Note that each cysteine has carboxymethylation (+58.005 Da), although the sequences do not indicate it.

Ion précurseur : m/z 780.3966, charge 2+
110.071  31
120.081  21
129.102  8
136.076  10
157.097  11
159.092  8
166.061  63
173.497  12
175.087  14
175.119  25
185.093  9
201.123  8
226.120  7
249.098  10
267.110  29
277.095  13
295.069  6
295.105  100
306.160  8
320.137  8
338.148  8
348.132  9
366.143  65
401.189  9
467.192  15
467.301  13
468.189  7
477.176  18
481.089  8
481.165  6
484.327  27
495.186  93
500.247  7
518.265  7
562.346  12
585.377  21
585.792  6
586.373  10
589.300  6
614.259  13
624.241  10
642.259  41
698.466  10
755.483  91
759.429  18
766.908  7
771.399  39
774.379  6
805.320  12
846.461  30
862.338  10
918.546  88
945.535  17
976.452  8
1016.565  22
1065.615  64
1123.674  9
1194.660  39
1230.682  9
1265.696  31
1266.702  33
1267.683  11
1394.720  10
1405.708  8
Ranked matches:
  [Formyl]-HEAEFYGITPLVR, probability 0.90
Mods: formylation on the N-terminus; Chemical formula: C72H106N18O21; Theoretical neutral mass: 1558.7780 Da; Error: +0.4 ppm; Share of listed intensity explained: 75%; Bond coverage: 10 of 12; Protein match: BTB/POZ domain-containing protein KCTD3 (KCTD3, Q9Y597); Protein's organism: Homo sapiens
Peak annotations:
110.071: H immonium
120.081: F immonium
136.076: Y immonium
166.061: b1
175.119: y1
267.110: a2
277.095: b2-H2O
295.105: b2
338.148: a3
348.132: b3-H2O
366.143: b3
467.192: a4
467.301: y4-NH3
477.176: b4-H2O
484.327: y4
495.186: b4
585.377: y5
614.259: a5
624.241: b5-H2O
642.259: b5
698.466: y6
755.483: y7
771.399: precursor-H2O++
805.320: b6
862.338: b7
918.546: y8
1065.615: y9
1194.660: y10
1265.696: y11
1266.702: y11 M+1

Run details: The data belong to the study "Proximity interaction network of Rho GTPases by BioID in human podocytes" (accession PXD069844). organism=Homo sapiens. Proteolytic enzyme: trypsin. Data acquired on Orbitrap Fusion.